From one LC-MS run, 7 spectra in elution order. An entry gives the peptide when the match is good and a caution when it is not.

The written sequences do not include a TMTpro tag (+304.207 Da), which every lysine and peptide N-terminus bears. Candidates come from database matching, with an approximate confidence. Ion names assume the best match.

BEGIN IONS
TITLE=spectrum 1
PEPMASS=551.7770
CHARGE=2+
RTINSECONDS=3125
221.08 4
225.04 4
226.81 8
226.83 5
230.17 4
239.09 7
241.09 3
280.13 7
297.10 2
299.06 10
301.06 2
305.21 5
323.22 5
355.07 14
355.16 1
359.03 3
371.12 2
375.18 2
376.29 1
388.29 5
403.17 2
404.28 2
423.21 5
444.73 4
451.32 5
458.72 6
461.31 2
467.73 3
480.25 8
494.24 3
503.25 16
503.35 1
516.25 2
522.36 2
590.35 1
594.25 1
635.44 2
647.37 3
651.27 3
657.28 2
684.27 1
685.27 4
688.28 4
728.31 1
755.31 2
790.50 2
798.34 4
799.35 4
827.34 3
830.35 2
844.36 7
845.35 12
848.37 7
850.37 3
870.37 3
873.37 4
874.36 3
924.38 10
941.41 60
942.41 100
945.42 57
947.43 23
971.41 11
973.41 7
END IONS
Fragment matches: none
Leading candidate: unidentified

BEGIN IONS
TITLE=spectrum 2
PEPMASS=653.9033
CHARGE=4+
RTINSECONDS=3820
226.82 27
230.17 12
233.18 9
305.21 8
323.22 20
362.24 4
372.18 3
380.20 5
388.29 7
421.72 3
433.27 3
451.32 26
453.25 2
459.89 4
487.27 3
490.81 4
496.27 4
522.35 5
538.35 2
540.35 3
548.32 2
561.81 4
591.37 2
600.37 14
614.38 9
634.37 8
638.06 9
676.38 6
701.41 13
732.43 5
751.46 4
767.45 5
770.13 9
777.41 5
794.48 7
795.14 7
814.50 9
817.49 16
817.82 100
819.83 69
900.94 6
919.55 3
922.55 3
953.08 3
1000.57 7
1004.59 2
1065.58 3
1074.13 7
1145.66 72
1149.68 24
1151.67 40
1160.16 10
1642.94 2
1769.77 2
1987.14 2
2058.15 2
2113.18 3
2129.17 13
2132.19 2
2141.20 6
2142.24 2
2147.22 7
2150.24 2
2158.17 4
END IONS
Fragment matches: y_1 = 451.32, y_2 = 614.38, y_3 = 701.41, y_4 = 814.50, y_6 = 1000.57, y_8++ = 767.45, b_1 = 362.24, b_2 = 548.32, b_3++ = 490.81, b_4++ = 540.35, b_6+++ = 538.35, b_8+++ = 600.37, b_9+++ = 638.06, cleaved tag = 305.21
Leading candidate: GWKVTKGELSYK [near certain]
Formula: C97[13C]28H202N20[15N]8O30
Theoretical neutral mass: 2611.5844 Da
Source protein: Probable transcriptional regulatory protein Bd1964 (Bd1964, P62033)

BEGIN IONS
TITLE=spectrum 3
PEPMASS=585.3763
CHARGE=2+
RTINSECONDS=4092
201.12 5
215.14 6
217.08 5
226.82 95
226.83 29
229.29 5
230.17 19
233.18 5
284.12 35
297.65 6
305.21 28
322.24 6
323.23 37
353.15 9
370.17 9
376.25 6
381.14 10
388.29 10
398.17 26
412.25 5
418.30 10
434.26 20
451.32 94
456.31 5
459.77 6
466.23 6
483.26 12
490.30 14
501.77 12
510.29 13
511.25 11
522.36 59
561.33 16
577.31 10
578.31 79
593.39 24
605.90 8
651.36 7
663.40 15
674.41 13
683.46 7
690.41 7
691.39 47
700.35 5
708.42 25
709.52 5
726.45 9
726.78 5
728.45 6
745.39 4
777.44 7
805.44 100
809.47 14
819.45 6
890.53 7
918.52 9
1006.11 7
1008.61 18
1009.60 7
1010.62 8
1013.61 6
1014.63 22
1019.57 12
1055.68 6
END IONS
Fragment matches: none
Leading candidate: unknown
Seems to contain ions of: ESGLNITPADNLTDAAK (4+), giving y_1 = 451.32, y_2 = 522.36, b_3 = 578.31, y_3 = 593.39, b_4 = 691.39, y_4 = 708.42, b_5 = 805.44, y_5 = 809.47, b_6 = 918.52, b_7 = 1019.57

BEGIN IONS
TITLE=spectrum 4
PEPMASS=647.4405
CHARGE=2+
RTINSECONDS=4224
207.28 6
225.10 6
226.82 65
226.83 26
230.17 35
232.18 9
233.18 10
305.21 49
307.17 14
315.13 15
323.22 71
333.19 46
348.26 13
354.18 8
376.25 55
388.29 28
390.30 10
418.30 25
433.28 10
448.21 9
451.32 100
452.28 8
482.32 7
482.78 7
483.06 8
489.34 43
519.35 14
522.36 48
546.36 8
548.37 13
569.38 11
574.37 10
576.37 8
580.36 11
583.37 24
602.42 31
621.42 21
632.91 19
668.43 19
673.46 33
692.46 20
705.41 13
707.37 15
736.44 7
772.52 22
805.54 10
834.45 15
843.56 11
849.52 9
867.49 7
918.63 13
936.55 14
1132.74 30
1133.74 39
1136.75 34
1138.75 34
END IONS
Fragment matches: y_1 = 451.32, y_2 = 522.36, y_3 = 621.42, y_4 = 692.46, y_5 = 805.54, y_6 = 918.63, b_1 = 376.25, b_2 = 489.34, b_3 = 602.42, b_4 = 673.46, b_5 = 772.52, b_6 = 843.56, a_1 = 348.26, cleaved tag = 305.21
Leading candidate: ALLAVAK [very likely]
Formula: C48[13C]14H110N10[15N]4O14
Theoretical neutral mass: 1292.8677 Da
Source protein: ATP synthase subunit delta (atpH, Q6MGM4)

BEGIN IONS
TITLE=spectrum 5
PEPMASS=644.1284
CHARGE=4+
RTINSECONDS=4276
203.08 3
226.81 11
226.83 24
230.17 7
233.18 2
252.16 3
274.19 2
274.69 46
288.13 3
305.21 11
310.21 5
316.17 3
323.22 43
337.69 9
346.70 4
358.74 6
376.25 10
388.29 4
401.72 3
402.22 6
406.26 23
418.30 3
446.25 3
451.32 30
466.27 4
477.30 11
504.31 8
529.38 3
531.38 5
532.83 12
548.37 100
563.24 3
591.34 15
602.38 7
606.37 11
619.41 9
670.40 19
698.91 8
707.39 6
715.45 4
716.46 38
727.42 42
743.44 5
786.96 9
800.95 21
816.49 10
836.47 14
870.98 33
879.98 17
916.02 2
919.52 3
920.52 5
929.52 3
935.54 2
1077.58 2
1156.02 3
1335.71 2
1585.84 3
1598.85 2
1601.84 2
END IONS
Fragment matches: none
Leading candidate: no confident match

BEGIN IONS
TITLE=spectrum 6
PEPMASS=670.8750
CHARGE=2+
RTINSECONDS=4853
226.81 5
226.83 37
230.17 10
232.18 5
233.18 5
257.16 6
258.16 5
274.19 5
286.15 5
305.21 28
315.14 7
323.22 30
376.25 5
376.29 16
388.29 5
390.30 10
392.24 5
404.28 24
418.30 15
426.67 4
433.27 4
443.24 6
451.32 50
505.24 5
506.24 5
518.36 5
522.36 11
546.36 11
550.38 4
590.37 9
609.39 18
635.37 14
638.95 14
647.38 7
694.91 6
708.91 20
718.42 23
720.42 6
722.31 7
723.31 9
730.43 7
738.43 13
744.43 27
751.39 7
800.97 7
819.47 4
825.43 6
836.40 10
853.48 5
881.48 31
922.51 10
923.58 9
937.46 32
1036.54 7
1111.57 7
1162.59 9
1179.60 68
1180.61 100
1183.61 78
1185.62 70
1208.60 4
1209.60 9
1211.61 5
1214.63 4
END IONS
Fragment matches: y_2 = 274.19, y_6 = 751.39, y_7 = 937.46, b_1 = 404.28, b_2 = 590.37, b_3 = 647.38, b_4 = 718.42, b_5 = 881.48, y_2-NH3 = 257.16, y_3-NH3 = 443.24, a_1 = 376.29, a_5 = 853.48, cleaved tag = 305.21
Leading candidate: VWGAYWVR [likely]

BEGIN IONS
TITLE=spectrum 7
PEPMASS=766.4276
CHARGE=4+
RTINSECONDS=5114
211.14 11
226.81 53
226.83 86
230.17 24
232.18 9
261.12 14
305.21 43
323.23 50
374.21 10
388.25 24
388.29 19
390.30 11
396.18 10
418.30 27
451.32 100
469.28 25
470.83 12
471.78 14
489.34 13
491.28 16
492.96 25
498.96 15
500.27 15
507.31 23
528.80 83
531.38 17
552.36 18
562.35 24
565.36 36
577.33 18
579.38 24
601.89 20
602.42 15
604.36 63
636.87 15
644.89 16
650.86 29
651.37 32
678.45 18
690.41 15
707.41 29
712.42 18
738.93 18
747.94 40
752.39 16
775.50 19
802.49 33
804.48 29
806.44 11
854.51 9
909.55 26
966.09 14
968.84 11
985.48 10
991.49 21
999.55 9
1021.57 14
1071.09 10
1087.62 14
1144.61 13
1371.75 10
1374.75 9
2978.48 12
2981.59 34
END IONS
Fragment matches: y_1 = 451.32, y_2 = 565.36, y_3 = 678.45, y_4 = 775.50, y_4++ = 388.25, y_6 = 1021.57, b_10++ = 712.42, b_11++ = 747.94, b_11+++ = 498.96, b_12++ = 804.48, b_18++ = 1144.61, b_11-H2O++ = 738.93, cleaved tag = 305.21
Leading candidate: NVRPISHTLTALFTADMDPLNK [very likely]
Formula: C124[13C]14H226N32[15N]4O39S
Theoretical neutral mass: 3061.6880 Da
Source protein: TolB protein (Bd0632, Q6MQ52)

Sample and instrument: This one is from Bdellovibrio bacteriovorus HD100. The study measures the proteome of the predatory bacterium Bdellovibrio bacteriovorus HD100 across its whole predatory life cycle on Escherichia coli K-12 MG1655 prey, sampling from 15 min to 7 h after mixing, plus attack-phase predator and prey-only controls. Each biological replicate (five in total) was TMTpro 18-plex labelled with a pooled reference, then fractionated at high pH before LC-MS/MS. Sample details: strain: HD100 and K-12 MG1655; material: cell pellet; genotype: wild type; medium: Ca/HEPES buffer. The digesting enzyme was trypsin. MS used: Orbitrap Fusion Lumos.